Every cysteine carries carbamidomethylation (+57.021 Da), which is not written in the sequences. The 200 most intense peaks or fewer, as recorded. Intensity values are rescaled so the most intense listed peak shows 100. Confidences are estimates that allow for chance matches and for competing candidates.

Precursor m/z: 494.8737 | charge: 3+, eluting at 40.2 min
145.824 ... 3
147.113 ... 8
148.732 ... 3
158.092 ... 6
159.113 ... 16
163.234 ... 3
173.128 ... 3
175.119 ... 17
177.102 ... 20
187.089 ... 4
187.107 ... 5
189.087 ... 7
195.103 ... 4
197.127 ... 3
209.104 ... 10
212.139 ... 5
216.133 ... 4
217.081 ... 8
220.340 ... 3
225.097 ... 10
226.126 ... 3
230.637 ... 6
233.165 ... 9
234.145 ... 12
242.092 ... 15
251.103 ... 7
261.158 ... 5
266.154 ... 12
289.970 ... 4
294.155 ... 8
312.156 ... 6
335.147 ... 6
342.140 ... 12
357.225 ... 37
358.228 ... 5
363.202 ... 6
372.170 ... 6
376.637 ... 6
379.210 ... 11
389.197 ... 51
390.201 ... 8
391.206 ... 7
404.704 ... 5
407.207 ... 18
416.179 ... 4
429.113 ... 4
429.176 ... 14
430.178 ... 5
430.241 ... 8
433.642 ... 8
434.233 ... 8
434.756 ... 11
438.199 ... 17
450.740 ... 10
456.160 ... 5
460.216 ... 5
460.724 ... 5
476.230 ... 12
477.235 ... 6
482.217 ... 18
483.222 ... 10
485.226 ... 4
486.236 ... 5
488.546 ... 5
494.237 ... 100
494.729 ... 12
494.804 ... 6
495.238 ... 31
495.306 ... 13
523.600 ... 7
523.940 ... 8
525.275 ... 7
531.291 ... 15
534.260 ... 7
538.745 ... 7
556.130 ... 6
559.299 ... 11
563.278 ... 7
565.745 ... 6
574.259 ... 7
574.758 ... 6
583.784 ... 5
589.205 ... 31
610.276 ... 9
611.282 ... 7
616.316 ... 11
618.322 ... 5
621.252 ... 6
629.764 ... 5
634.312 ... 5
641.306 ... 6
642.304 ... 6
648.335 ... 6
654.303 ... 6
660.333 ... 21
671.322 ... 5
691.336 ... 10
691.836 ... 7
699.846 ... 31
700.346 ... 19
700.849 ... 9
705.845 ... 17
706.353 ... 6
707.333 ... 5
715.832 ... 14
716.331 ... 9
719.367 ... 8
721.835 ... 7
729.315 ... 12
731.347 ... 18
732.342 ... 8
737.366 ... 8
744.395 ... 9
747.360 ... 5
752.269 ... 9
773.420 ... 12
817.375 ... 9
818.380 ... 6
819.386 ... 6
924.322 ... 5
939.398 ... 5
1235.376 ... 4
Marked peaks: y3 342.140 | y4 429.176 | y5 589.205 | y6 752.269 | y6++ 376.637 | y8 924.322 | b3 294.155 | b6 559.299 | b7 616.316 | b8 731.347 | y4 M+1 430.178
Likeliest peptide: GVHPPAGDYCSHAD - high
Calculated monoisotopic mass: 1481.5994 Da
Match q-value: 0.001
Neutral mass: 1481.599 Da
Termini: one end was not made by the enzyme
Residues the ladder does not order: G1-H3, P4-A6, H12-D14

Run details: Sample organism: Arabidopsis thaliana. The enzyme used for digestion was trypsin.